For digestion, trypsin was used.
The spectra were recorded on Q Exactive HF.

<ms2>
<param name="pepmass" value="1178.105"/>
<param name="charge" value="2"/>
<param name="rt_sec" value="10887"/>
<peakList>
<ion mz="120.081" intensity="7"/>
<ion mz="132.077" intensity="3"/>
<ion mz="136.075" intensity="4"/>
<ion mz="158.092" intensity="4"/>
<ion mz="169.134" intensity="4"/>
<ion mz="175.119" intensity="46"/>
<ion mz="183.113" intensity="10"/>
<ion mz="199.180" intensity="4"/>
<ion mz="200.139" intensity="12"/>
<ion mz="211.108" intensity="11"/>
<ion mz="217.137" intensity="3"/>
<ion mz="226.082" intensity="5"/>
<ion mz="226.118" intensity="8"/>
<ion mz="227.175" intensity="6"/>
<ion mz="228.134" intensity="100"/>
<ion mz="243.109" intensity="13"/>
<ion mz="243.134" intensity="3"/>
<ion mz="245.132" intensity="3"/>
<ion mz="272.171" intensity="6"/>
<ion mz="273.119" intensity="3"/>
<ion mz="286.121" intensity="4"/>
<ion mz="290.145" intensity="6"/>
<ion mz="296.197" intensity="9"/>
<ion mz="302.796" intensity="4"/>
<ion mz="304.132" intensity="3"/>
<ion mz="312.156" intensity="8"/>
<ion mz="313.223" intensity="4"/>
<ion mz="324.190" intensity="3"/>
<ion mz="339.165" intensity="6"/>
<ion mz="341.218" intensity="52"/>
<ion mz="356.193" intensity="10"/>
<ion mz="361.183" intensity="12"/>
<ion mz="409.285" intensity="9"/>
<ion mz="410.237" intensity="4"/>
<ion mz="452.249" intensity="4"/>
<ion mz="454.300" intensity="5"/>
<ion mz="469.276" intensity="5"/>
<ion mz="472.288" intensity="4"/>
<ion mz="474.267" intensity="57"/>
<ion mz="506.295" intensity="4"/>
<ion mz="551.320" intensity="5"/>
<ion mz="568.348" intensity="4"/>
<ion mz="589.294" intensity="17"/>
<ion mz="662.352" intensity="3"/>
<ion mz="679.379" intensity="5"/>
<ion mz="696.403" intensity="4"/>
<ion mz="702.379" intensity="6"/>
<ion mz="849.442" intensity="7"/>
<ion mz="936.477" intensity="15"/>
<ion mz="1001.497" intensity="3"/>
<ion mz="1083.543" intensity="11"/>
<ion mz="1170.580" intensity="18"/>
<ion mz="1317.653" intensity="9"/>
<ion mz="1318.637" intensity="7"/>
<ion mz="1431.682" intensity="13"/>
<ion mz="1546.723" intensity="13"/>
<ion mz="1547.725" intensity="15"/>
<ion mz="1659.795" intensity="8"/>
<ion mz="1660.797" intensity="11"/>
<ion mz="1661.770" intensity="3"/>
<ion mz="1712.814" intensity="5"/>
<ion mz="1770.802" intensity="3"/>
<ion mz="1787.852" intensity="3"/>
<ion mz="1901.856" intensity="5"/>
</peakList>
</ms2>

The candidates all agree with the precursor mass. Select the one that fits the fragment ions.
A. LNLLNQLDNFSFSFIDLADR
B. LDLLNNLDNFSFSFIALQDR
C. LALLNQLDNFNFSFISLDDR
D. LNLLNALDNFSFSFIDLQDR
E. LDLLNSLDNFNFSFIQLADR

A; LNLLNQLDNFSFSFIDLADR. Matched b and y fragment ions: 20 for A, 2 for B, 2 for C, 7 for D and 4 for E.

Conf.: 99%
Peak annotations: b2 = 228.134, y4 = 474.267, b3 = 341.218, y1 = 175.119, y10 = 1170.580, y5 = 589.294, y8 = 936.477, y13 isotope = 1547.725, y13 = 1546.723, y12 = 1431.682, NQ internal = 243.109, a2 = 200.139, y3 = 361.183, y9 = 1083.543, b2-NH3 = 211.108, y14 isotope = 1660.797, LNQ internal = 356.193, y11 = 1317.653, y14 = 1659.795, F immonium = 120.081, y7 = 849.442, y2 = 290.145, LL internal = 227.175, y6 = 702.379, b5-NH3 = 551.320, LLNQ internal = 469.276, b4 = 454.300, b6-NH3 = 679.379, LL-CO internal = 199.180, y1-NH3 = 158.092, a3 = 313.223, b6 = 696.403, b5 = 568.348, b3-NH3 = 324.190, y2-NH3 = 273.119, y15 = 1787.852